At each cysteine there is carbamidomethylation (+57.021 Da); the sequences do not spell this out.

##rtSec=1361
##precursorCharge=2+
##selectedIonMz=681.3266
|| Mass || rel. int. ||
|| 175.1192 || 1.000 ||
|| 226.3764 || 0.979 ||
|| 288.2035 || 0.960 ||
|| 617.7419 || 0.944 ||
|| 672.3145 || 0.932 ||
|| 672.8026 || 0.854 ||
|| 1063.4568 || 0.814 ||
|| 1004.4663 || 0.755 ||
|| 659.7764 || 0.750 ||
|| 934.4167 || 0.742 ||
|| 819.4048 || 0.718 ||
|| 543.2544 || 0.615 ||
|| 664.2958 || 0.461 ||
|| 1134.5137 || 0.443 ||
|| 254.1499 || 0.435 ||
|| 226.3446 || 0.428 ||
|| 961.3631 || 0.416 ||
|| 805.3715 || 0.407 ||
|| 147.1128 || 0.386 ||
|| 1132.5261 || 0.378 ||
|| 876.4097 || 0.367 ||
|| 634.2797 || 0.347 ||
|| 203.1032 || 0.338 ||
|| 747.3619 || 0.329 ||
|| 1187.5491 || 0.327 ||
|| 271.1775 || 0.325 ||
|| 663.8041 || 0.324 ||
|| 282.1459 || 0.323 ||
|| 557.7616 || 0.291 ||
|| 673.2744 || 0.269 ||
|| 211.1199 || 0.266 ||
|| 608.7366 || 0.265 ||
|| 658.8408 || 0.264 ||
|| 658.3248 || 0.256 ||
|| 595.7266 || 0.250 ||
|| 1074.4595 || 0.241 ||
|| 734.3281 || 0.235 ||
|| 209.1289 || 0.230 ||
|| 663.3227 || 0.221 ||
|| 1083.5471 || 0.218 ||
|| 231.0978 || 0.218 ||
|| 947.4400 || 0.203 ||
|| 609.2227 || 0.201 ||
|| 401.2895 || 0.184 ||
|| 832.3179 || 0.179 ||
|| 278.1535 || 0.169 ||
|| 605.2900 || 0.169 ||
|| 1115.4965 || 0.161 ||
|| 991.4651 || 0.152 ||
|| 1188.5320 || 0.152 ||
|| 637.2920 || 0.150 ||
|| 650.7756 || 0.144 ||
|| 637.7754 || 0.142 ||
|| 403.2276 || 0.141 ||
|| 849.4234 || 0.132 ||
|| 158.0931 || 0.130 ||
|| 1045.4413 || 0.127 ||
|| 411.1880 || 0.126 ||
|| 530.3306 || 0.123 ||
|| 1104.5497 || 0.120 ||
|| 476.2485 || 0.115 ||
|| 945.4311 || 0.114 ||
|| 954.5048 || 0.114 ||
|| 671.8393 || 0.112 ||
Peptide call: ARAEDCEELLR
Assignment confidence: 0.99
Also possible: -
Molecular formula: C54H92N18O21S; Mass error: -1.4 ppm; Share of listed intensity explained: 42%; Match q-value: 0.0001; Protein match: Leucine-rich repeat and calponin homology domain-containing protein 1 (LRCH1, Q9Y2L9); Order not shown by the fragments: A1-R2, C6-E7
Peak identities: 158.0931 y1-NH3, 175.1192 y1, 211.1199 b2-NH3, 271.1775 y2-NH3, 288.2035 y2, 401.2895 y3, 530.3306 y4, 543.2544 b5, 637.2920 y10-NH3++, 672.3145 precursor-H2O++, 672.8026 precursor-NH3++, 819.4048 y6, 832.3179 b7, 934.4167 y7, 961.3631 b8, 1045.4413 y8-H2O, 1063.4568 y8, 1074.4595 b9, 1134.5137 y9, 1187.5491 b10

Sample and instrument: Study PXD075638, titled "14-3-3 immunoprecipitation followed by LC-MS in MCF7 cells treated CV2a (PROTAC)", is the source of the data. The sample was prepared from Homo sapiens. Recorded for this sample: strain: MCF7; material: cells; extract: pan-14-3-3 immunoprecipitation. The peptides come from proteins digested with trypsin. Spectra from Orbitrap Exploris 480, fragmentation method HCD.